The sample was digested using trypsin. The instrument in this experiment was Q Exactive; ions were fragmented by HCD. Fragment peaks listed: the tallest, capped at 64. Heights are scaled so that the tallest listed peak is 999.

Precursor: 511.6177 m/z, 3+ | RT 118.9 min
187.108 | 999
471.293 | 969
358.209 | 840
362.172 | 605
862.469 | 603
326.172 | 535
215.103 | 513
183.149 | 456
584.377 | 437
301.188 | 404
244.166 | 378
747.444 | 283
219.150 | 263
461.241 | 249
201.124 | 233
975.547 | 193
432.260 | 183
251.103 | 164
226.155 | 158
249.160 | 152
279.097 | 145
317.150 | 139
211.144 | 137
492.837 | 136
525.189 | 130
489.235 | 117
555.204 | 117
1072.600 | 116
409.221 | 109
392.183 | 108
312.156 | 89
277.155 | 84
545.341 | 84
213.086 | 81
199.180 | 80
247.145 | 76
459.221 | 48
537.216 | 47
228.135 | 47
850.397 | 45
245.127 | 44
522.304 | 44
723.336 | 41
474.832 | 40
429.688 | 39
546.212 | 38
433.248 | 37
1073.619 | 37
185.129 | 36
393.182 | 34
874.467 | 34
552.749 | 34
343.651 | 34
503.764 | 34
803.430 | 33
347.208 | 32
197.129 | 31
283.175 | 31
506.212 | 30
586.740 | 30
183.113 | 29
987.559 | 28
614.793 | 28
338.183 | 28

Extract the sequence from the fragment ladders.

The 3+ precursor at m/z 511.6177 corresponds to a neutral mass of 1531.831 Da.

y series, C-terminal residue first, counted from water plus a proton (19.018):
y2 244.166: +225.148 = tentatively K + P, order unknown
y3 301.188: +57.022 = G
y4 358.209: +57.021 = G
y5 471.293: +113.084 = L/I
y6 584.377: +113.084 = L/I
y7 747.444: +163.067 = Y
y8 862.469: +115.025 = D
y9 975.547: +113.078 = L/I
y10 1072.600: +97.053 = P
Step from the final y ion to the whole peptide (MH+): 460.24 = a gap of unknown composition

b-ion series, N-terminus onward, starting at 1.007 (a proton):
b2 215.103: +214.096 = tentatively D + V, order unknown
b3 362.172: +147.069 = F
b4 461.241: +99.069 = V

What the steps support is [214.096]FVPLDYLLGG[225.148]; they leave the rest open. Mass does not tell L from I, so L stands for either.

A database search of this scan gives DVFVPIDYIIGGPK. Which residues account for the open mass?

DV weighs 214.095, for the gap of 214.096.
PK weighs 225.148, for the gap of 225.148.
Calculated mass 1531.829 Da; observed 1531.831 Da.

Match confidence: 99%
Ions assigned: 244.166 (y2), 301.188 (y3), 358.209 (y4), 471.293 (y5), 584.377 (y6), 747.444 (y7), 862.469 (y8), 975.547 (y9), 1072.600 (y10), 215.103 (b2), 362.172 (b3), 461.241 (b4), 226.155 (y2-H2O), 283.175 (y3-H2O), 187.108 (a2), 433.248 (a4), 183.149 (int PI-CO), 197.129 (int VP), 211.144 (int PI), 219.150 (int VF-CO), 228.135 (int IGG), 247.145 (int VF), 249.160 (int YI-CO), 251.103 (int DY-CO), 277.155 (int YI), 279.097 (int DY), 326.172 (int PID), 392.183 (int IDY), 489.235 (int PIDY)